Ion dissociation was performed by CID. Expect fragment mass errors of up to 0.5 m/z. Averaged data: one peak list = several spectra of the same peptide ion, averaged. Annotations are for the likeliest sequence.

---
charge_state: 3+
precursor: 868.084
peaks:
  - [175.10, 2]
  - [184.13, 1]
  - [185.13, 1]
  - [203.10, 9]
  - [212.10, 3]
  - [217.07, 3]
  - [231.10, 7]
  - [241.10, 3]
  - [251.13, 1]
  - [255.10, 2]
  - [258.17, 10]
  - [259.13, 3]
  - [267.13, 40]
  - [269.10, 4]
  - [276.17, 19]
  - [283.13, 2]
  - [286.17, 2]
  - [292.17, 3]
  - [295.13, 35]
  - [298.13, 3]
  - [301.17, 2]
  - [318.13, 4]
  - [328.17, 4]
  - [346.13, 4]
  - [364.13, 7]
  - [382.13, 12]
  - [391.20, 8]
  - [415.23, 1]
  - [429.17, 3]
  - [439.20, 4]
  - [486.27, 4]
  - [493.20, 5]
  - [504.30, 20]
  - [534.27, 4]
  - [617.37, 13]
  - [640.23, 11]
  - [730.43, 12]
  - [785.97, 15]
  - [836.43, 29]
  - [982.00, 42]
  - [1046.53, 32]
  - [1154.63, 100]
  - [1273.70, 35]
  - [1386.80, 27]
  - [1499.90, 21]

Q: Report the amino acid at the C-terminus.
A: Lysine, written K.

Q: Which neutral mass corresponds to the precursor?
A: It is 2601.230 Da, since (m/z − 1.00728) × 3 gives that value.

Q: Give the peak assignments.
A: 258.17 y2-18; 267.13 a2; 276.17 y2; 295.13 b2; 364.13 b3-18; 382.13 b3; 391.20 y3; 486.27 y4-18; 493.20 b4-18; 504.30 y4; 617.37 y5; 640.23 b5; 730.43 y6; 785.97 y13^2; 836.43 y14^2; 982.00 y16^2; 1046.53 y17^2; 1154.63 y19^2; 1273.70 y10; 1386.80 y11; 1499.90 y12

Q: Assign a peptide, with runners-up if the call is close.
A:
* M[Oxidation]FSEEYQTALLENYHLILDEK (99%)

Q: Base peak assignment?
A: The m/z 1154.63 peak is y19^2, meaning the last 19 residues (SEEYQTALLENYHLILDEK), charge 2+.

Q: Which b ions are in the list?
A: b2, b3 and b5.

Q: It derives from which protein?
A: Beta-glucuronidase (Gusb, P06760), residues 552 to 572.

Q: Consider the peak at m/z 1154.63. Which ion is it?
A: The signal at m/z 1154.63 corresponds to y19^2, namely the last 19 residues (SEEYQTALLENYHLILDEK), charge 2+.